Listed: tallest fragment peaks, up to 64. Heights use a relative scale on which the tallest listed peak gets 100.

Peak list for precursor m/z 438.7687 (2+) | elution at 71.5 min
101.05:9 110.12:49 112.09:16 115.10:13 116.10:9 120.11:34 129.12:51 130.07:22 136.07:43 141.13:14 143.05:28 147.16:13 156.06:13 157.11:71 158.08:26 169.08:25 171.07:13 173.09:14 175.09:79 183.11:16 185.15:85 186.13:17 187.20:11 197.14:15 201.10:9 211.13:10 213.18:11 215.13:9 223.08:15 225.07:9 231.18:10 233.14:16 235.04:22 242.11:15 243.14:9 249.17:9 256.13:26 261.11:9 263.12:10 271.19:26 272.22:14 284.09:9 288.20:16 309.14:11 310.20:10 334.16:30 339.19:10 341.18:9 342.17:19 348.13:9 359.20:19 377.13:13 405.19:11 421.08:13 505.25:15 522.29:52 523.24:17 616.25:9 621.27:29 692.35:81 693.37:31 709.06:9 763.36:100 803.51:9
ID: IAAVYALR
ID confidence: 99%
Modified residues: none
Elemental formula: C41H69N11O10
Monoisotopic mass: 875.5229 Da
Precursor error: -0.0 ppm
Matched intensity: 50%
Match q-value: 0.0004
Order not fixed by the main ion series: none
Assignments:
101.05 9 none
110.12 49 none
112.09 16 none
115.10 13 none
116.10 9 none
120.11 34 none
129.12 51 none
130.07 22 none
136.07 43 immonium Y
141.13 14 none
143.05 28 none
147.16 13 none
156.06 13 none
157.11 71 a2
158.08 26 none
169.08 25 none
171.07 13 none
173.09 14 none
175.09 79 y1
183.11 16 none
185.15 85 b2
186.13 17 none
187.20 11 none
197.14 15 none
201.10 9 none
211.13 10 none
213.18 11 none
215.13 9 none
223.08 15 none
225.07 9 none
231.18 10 none
233.14 16 none
235.04 22 none
242.11 15 none
243.14 9 none
249.17 9 none
256.13 26 b3
261.11 9 none
263.12 10 none
271.19 26 y2-NH3
272.22 14 none
284.09 9 none
288.20 16 y2
309.14 11 none
310.20 10 none
334.16 30 none
339.19 10 none
341.18 9 y3-H2O
342.17 19 y3-NH3
348.13 9 none
359.20 19 y3
377.13 13 none
405.19 11 none
421.08 13 none
505.25 15 y4-NH3
522.29 52 y4
523.24 17 y4+i
616.25 9 none
621.27 29 y5
692.35 81 y6
693.37 31 y6+i
709.06 9 none
763.36 100 y7
803.51 9 none

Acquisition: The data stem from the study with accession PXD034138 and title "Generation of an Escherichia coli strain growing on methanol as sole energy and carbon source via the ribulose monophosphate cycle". The sample was sourced from Escherichia coli. Experimental condition: material: cells. Proteins were proteolysed with trypsin. For these measurements the instrument was Orbitrap Fusion Lumos. Fragment m/z values are accurate only to about 0.5.